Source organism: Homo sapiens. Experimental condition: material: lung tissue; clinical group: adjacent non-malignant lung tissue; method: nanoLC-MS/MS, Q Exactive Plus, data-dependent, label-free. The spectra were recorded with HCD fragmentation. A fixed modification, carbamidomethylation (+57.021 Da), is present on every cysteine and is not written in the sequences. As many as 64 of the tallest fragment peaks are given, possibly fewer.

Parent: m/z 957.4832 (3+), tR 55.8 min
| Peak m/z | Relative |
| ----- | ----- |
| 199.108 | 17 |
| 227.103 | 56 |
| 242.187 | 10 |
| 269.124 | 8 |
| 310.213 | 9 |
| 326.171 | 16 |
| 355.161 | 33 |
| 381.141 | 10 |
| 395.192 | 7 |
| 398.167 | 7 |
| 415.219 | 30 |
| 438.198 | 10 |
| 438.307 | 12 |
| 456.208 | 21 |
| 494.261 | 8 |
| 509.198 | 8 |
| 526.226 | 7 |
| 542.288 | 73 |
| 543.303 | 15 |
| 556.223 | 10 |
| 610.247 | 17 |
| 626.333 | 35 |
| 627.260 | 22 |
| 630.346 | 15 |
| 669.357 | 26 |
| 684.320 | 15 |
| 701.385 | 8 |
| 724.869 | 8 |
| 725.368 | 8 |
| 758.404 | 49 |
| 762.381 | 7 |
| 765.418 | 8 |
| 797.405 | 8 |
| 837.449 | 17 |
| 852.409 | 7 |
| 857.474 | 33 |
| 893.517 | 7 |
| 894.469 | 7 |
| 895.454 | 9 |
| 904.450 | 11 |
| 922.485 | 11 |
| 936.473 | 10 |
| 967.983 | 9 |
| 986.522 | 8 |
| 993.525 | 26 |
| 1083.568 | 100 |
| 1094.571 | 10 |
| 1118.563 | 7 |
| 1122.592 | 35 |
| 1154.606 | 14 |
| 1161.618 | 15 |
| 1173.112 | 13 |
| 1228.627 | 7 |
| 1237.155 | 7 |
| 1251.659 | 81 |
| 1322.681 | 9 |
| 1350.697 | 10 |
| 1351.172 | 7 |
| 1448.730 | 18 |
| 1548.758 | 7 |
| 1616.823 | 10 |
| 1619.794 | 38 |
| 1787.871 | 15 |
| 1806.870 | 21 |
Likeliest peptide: GNPEQTPVLKPEEEAPAPEVGASKPEGI
Confidence: 99%
Formula: C125H200N32O45 | Mass error: -2.4 ppm | Explained intensity: 75% | Bonds covered: 17 of 27 | From protein: Vitronectin (VTN, P04004) | Organism: Homo sapiens
Annotation:
| m/z | ion |
|---|---|
| 1083.568 | y11 |
| 1251.659 | y13 |
| 542.288 | y11 2+ |
| 227.103 | PE internal |
| 758.404 | y8 |
| 1619.794 | b15 |
| 1122.592 | y22 2+ |
| 626.333 | y13 2+ |
| 355.161 | PEQ internal |
| 857.474 | y9 |
| 415.219 | y4 |
| 1806.870 | y18 |
| 456.208 | PEQT internal |
| 610.247 | b6-NH3 |
| 199.108 | TP internal |
| 326.171 | PEV internal |
| 1787.871 | b17 |
| 1161.618 | b11 |
| 630.346 | y6 |
| 1154.606 | y12 |
| 1173.112 | y23 2+ |
| 438.307 | PVLK internal |
| 242.187 | LK internal |
| 556.223 | PEEEA internal |
| 381.141 | b4-NH3 |
| 936.473 | b9 |
| 310.213 | PVL internal |
| 967.983 | y19 2+ |
| 701.385 | y7 |
| 986.522 | y10 |
| 509.198 | b5-NH3 |
| 494.261 | PAPEV internal |
| 269.124 | b3 |
| 395.192 | PAPE internal |
| 1237.155 | y24 2+ |
| 398.167 | b4 |
| 526.226 | b5 |
| 1228.627 | b24 2+ |
| 1548.758 | b14 |